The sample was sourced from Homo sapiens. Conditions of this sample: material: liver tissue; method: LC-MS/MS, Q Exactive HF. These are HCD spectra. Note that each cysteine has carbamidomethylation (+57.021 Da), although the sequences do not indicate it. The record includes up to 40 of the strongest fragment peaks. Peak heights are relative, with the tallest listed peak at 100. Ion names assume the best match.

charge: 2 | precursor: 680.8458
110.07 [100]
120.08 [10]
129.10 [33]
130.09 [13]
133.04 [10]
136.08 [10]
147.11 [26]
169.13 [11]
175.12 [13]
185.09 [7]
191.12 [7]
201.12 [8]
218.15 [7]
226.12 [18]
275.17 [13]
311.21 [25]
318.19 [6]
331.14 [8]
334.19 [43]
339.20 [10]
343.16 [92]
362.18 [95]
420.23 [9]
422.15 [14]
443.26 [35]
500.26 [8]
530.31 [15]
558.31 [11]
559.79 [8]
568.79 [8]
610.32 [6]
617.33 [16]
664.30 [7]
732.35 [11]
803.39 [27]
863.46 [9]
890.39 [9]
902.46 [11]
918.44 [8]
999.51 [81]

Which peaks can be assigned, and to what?
147.11 is y1 +K; 218.15 is y2 +A; 275.17 is y3 +G; 443.26 is y5 +PA; 617.33 is y7 +SS; 732.35 is y8 +D; 803.39 is y9 +A; 902.46 is y10 +V; 999.51 is y11 +P; 500.26 is y11++; 568.79 is y12++ +H; 362.18 is b3 +[-17.0265]-QLH; 558.31 is b5 +PV; 918.44 is b9; 129.10 is y1-H2O; 130.09 is y1-NH3; 201.12 is y2-NH3; 559.79 is y12-H2O++; 334.19 is a3; 185.09 is int. SP; 226.12 is int. PAG; 343.16 is int. SSPA; 110.07 is Imm-H

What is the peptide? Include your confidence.
[-17.0265]-QLHPVADSSPAGAK
Certainty: 0.99
Other candidates: n/a

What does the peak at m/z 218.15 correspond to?
m/z 218.15 is labelled y2, which refers to the last 2 residues (AK), charge 1+.

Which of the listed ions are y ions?
y1, y2, y3, y5, y7, y8, y9, y10, y11 and y12.